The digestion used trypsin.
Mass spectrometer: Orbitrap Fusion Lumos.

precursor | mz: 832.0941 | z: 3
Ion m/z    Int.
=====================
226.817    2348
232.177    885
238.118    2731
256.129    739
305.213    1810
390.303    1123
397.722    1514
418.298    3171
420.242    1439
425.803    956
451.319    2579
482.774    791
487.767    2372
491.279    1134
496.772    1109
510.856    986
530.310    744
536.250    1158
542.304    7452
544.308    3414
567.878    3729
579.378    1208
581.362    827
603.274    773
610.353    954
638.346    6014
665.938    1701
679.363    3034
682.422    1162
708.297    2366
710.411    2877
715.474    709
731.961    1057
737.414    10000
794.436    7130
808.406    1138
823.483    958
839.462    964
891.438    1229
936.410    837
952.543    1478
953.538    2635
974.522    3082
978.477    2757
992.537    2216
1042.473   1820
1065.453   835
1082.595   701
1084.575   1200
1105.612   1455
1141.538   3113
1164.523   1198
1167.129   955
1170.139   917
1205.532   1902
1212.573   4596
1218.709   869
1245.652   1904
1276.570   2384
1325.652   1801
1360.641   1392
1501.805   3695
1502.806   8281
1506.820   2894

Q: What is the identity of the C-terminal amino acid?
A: R (arginine).

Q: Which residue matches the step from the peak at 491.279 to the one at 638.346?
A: They sit 147.067 apart, and that matches phenylalanine (F) (residue mass 147.068).

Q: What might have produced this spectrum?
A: (+304.21)-DAFVGPTLIAYSM(+15.99)EHPGAAAR
Posterior probability: 99%
Other possibilities: none found

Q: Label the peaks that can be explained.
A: y6 542.30 | y7 679.36 | y8 808.41 | y10 1042.47 | y11 1205.53 | y11++ 603.27 | y12 1276.57 | b1 420.24 | b2 491.28 | b3 638.35 | b4 737.41 | b5 794.44 | b7 992.54 | b8 1105.61 | b9 1218.71 | y9-CH4SO 891.44 | y10-CH4SO 978.48 | y11-CH4SO 1141.54 | y12-CH4SO 1212.57 | y13-CH4SO 1325.65 | b7-H2O 974.52 | a3 610.35 | internal-GPT-H2O 238.12 | internal-GPT 256.13 | tag ion 305.21
Further peaks fit a co-eluting peptide: (+304.21)-IK(+304.21)VANPVVELDGDEMTR (3+), giving y4 536.25 | y6 708.30 | y8 936.41 | y9 1065.45 | y10 1164.52 | y12 1360.64